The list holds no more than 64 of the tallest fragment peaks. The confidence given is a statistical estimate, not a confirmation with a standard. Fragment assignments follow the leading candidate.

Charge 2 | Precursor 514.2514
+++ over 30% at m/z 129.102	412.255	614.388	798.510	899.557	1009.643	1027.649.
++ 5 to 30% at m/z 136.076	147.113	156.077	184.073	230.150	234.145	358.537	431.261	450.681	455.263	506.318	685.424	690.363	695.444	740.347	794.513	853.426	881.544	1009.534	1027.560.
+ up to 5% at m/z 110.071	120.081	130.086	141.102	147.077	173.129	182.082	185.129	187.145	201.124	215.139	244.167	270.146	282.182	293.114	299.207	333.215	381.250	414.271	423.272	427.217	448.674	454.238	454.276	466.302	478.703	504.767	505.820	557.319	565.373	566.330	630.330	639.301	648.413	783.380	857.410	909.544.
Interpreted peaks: 129.102 is y1-H2O | 740.347 is y6 | 136.076 is immonium Y | 853.426 is y7 | 147.113 is y1 | 639.301 is y5 | 130.086 is y1-NH3 | 427.217 is y7++ | 147.077 is a2 | 270.146 is b3-H2O
Suggested sequence: SSLTEAYEK (prob. 90%)
Modifications: none | Chemical formula: C44H70N10O18 | Calculated mass: 1026.4870 Da | Error: +1.3 ppm | Matched intensity: 17% | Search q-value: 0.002 | Source protein: Dihydropyrimidinase-related protein 3 (DPYSL3, Q14195) | Residues: 114-122 | Protein's organism: Homo sapiens
Likely co-fragmented peptide: KTIAPALVSK, 2+, precursor 514.33. Ions: 230.150 is b2 | 234.145 is y2 | 333.215 is y3 | 414.271 is b4 | 614.388 is y6 | 685.424 is y7 | 695.444 is b7 | 794.513 is b8 | 798.510 is y8 | 881.544 is b9 | 899.557 is y9

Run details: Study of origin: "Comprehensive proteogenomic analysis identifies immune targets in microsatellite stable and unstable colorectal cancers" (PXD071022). The biological material was derived from Homo sapiens. Conditions of this sample: material: primary tumor tissue (colon); clinical group: colorectal adenocarcinoma; extract: HLA class I peptides (W6/32 immunoprecipitation). Peptides analyzed as is, no protease digest. Instrument | Orbitrap Ascend.